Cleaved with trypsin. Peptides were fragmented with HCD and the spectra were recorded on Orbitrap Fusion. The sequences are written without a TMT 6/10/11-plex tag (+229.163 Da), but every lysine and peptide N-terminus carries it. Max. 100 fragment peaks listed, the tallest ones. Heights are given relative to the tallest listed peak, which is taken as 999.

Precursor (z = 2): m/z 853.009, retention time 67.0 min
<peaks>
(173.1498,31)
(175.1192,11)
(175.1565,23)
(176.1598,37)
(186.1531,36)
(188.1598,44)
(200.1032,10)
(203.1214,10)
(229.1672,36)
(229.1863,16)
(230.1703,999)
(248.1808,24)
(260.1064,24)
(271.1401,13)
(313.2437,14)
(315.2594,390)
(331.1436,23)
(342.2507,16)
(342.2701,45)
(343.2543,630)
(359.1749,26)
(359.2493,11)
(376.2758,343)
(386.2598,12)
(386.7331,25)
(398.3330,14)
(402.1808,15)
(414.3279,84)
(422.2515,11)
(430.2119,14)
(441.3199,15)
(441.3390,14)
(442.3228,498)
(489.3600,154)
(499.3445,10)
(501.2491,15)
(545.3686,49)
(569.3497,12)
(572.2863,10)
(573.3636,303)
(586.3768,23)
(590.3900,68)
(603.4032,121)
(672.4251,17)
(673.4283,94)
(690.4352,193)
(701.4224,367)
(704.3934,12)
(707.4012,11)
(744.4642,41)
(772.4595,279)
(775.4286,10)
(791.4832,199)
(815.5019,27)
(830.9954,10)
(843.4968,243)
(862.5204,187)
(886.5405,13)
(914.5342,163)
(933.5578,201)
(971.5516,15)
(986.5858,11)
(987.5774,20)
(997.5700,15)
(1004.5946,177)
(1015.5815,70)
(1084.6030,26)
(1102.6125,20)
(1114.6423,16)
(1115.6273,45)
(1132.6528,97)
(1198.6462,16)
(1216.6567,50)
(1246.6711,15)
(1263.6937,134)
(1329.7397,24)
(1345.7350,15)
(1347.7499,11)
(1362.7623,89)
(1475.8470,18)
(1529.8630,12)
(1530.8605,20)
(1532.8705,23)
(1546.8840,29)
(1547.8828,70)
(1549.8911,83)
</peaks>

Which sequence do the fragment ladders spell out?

Since the precursor at m/z 853.009 has charge 2+, its neutral mass is 1704.003 Da.

y ladder as read from the C-terminus, with water plus a proton (19.018) as the base:
y1 376.2758: +357.2580 = K(+229.16)
y2 489.3600: +113.0842 = L/I
y3 603.4032: +114.0432 = N
y4 690.4352: +87.0320 = S
y5 791.4832: +101.0480 = T
y6 862.5204: +71.0372 = A
y7 933.5578: +71.0374 = A
y8 1004.5946: +71.0368 = A
y9 1132.6528: +128.0582 = Q
y10 1263.6937: +131.0409 = M
y11 1362.7623: +99.0686 = V
How far from the last y ion to MH+? 342.25 = L/I with the terminal +229.16

Series: b; read from: N-terminus; start: a proton (1.007):
b1 343.2543: +342.2470 = L/I with the terminal +229.16
b2 442.3228: +99.0685 = V
b3 573.3636: +131.0408 = M
b4 701.4224: +128.0588 = Q
b5 772.4595: +71.0371 = A
b6 843.4968: +71.0373 = A
b7 914.5342: +71.0374 = A
b8 1015.5815: +101.0473 = T
b9 1102.6125: +87.0310 = S
b10 1216.6567: +114.0442 = N
b11 1329.7397: +113.0830 = L/I
Taking water and the last b ion from MH+ leaves 357.26 = K(+229.16)

The matching peptide is IVMQAAATSNLK; 1704.001 Da is its calculated mass. Telling L from I takes more than these masses.

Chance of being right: 99%
Peak labels: [(200.1032, "QA internal"), (230.1703, "intact tag"), (260.1064, "MQ internal"), (271.1401, "QAA internal"), (315.2594, "a1+"), (331.1436, "MQA internal"), (343.2543, "b1+"), (359.1749, "VMQ internal"), (359.2493, "y1-NH3+"), (376.2758, "y1+"), (402.1808, "MQAA internal"), (414.3279, "a2+"), (430.2119, "VMQA internal"), (442.3228, "b2+"), (489.3600, "y2+"), (545.3686, "a3+"), (573.3636, "b3+"), (586.3768, "y3-NH3+"), (603.4032, "y3+"), (672.4251, "y4-H2O+"), (673.4283, "a4+"), (690.4352, "y4+"), (701.4224, "b4+"), (744.4642, "a5+"), (772.4595, "b5+"), (791.4832, "y5+"), (815.5019, "a6+"), (843.4968, "b6+"), (862.5204, "y6+"), (886.5405, "a7+"), (914.5342, "b7+"), (933.5578, "y7+"), (986.5858, "y8-H2O+"), (997.5700, "b8-H2O+"), (1004.5946, "y8+"), (1015.5815, "b8+"), (1084.6030, "b9-H2O+"), (1102.6125, "b9+"), (1114.6423, "y9-H2O+"), (1115.6273, "y9-NH3+"), (1132.6528, "y9+"), (1198.6462, "b10-H2O+"), (1216.6567, "b10+"), (1246.6711, "y10-NH3+"), (1263.6937, "y10+"), (1329.7397, "b11+"), (1345.7350, "y11-NH3+"), (1362.7623, "y11+")]